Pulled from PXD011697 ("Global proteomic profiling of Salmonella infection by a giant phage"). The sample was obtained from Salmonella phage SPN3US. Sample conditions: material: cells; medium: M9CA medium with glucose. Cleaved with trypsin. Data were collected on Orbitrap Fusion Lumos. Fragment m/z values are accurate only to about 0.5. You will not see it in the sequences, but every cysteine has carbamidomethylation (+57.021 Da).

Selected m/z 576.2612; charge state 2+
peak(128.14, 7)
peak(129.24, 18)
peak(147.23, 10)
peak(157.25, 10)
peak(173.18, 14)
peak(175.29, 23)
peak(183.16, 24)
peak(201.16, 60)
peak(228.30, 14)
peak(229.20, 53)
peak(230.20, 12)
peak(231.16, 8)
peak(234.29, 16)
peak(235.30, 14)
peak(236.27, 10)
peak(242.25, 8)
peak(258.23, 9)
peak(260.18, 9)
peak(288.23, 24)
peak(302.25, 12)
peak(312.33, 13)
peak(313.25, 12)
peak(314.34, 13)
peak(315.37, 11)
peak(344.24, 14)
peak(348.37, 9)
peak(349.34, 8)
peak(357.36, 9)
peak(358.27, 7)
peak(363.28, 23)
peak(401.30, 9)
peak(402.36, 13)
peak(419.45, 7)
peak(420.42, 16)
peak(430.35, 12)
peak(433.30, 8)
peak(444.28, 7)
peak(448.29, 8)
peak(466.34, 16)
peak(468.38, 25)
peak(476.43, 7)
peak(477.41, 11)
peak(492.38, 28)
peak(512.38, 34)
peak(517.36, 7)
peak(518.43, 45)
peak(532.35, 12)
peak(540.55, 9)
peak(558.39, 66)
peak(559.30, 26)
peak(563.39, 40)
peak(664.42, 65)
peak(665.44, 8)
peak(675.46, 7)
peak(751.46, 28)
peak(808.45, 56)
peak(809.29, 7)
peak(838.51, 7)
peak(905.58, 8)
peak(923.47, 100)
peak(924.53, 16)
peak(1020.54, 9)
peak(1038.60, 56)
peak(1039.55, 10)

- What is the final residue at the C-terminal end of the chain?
  The residue is arginine (R).

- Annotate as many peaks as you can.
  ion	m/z
y1	175.29
y3	363.28
y4	492.38
y5	563.39
y6	664.42
y7	751.46
y8	808.45
y9	923.47
y10	1038.60
b2	229.20
b3	344.24
b4	401.30
y1-H2O	157.25
y2-H2O	258.23
y9-H2O	905.58
y10-H2O	1020.54
a2	201.16
y6 isotope	665.44
y8 isotope	809.29
y9 isotope	924.53
y10 isotope	1039.55

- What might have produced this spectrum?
  1. LDDGSTAESTR, 99%

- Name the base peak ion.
  The signal at m/z 923.47 corresponds to y9, namely the last 9 residues (DGSTAESTR), charge 1+.

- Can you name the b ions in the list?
  b2, b3 and b4.

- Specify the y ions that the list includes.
  y1, y3, y4, y5, y6, y7, y8, y9 and y10.

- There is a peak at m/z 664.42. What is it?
  m/z 664.42 corresponds to y6, i.e. the last 6 residues (TAESTR), charge 1+.